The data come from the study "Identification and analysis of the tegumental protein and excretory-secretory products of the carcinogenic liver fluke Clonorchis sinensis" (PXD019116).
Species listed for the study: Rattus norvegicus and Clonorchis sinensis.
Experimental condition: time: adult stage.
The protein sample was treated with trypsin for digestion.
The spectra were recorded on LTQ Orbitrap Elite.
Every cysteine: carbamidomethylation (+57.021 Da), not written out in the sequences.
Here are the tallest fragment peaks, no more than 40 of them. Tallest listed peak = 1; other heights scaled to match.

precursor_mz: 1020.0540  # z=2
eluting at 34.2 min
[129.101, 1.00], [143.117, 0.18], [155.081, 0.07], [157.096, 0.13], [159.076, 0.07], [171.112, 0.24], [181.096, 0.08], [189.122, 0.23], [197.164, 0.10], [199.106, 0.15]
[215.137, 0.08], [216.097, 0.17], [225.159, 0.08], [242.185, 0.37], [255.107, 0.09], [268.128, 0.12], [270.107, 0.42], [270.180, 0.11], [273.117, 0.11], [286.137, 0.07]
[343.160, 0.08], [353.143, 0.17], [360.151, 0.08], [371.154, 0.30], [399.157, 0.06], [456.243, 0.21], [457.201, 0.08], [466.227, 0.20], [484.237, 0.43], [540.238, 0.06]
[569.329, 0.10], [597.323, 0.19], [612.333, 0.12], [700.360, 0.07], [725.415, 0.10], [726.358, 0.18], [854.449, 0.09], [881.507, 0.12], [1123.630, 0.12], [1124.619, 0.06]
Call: GVLKPGDTLIEPTSGNTGLGL
How sure: 0.85
Next best: anything else 0.15
Modified residues: none | Calculated mass: 2038.0946 Da | Precursor mass error: -0.6 ppm | Share of listed intensity explained: 65% | Backbone bonds with an ion: 5 of 20 | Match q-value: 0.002 | Observed mass: 2038.093 Da | Cleavage: one end was not made by the enzyme | Residues whose order the peaks leave open: G1-V2, K4-L9, I10-E11, P12-L19, G20-L21
Fragment matches: {"a2": 129.10, "b2": 157.10, "y2-H2O": 171.11, "y2": 189.12, "a3": 242.19, "int GNT-H2O": 255.11, "int PTS-H2O": 268.13, "int PGD": 270.11, "b3": 270.18, "int GNT": 273.12, "int PTS": 286.14, "int PTSG": 343.16, "int TSGN": 360.15, "int PGDT": 371.15, "int PTSGN": 457.20, "int PGDTL": 484.24, "int PGDTLI": 597.32, "y8-H2O": 700.36, "b9": 881.51, "b11": 1123.63}